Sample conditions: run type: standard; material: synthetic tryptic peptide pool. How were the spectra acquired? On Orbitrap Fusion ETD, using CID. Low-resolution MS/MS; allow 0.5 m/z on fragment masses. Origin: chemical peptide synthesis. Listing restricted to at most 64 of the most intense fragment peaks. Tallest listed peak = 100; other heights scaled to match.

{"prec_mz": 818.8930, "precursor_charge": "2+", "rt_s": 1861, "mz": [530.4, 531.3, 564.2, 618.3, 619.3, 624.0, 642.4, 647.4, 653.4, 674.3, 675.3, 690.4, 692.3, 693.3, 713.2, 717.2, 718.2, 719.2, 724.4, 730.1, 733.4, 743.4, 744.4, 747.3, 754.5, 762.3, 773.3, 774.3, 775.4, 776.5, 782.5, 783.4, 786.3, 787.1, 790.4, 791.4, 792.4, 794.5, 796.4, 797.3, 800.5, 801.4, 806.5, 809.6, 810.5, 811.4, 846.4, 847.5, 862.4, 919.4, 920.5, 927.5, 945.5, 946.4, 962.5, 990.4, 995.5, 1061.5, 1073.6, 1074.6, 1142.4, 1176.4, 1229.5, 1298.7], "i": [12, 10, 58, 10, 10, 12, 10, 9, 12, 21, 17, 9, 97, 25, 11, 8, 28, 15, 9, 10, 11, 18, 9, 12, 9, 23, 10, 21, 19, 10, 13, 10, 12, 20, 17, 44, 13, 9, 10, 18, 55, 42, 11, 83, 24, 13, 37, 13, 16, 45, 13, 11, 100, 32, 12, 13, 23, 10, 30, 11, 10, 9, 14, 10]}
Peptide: YVVVDAAGAVKPQC(cam)C(cam)
Probability: 99%
Close rivals: n/a
Molecular formula: C70H113N19O22S2
Mass error: -2.1 ppm
Share of listed intensity explained: 55%
Cleavages seen: 9 of 14
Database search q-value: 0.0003
Precursor neutral mass: 1635.771 Da
What each peak is: 564.2 y4, 692.3 y5, 791.4 y6, 862.4 y7, 919.4 y8, 990.4 y9, 1061.5 y10, 1176.4 y11, 647.4 b6, 846.4 b9, 945.5 b10, 1073.6 b11, 1298.7 b13, 674.3 y5-H2O, 773.3 y6-H2O, 774.3 y6-NH3, 927.5 b10-H2O, 809.6 prec-H2O 2+, 693.3 y5 13C, 792.4 y6 13C, 847.5 b9 13C, 920.5 y8 13C, 946.4 b10 13C, 1074.6 b11 13C